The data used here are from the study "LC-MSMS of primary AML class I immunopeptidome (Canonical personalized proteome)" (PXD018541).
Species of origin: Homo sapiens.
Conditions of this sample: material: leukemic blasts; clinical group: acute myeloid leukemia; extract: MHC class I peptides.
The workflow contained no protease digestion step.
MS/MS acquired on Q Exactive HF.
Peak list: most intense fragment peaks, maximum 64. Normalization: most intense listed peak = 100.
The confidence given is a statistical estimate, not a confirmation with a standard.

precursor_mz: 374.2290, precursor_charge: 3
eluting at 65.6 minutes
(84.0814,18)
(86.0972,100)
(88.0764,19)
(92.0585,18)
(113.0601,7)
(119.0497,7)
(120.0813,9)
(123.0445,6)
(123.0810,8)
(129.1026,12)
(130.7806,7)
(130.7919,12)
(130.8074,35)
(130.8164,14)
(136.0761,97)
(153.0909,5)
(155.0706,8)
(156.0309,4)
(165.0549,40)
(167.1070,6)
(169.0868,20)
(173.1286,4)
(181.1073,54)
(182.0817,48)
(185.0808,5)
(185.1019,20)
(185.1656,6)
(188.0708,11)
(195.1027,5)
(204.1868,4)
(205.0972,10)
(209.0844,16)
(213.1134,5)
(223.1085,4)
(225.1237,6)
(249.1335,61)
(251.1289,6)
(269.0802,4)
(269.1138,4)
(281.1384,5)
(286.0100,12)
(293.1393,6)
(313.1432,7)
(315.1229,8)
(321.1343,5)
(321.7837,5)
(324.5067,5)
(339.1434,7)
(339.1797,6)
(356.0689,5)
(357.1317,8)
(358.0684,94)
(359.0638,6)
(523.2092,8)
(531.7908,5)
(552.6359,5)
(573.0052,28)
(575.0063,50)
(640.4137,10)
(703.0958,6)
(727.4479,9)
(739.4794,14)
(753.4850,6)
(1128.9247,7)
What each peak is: 84.0814 = immonium K-NH3; 86.0972 = immonium L/I; 136.0761 = immonium Y; 182.0817 = y1; 269.1138 = y2; 640.4137 = b5; 739.4794 = b6
Rank 1: KIREIVLSY
Confidence: very high
Lower-ranked matches: none close
Formula: C52H89N13O14
Precursor error: -0.0 ppm
Matched intensity: 28%
Backbone bonds with an ion: 4 of 8
Protein match: CCR4-NOT transcription complex subunit 8 (CNOT8, Q9UFF9)
Residues: 26-34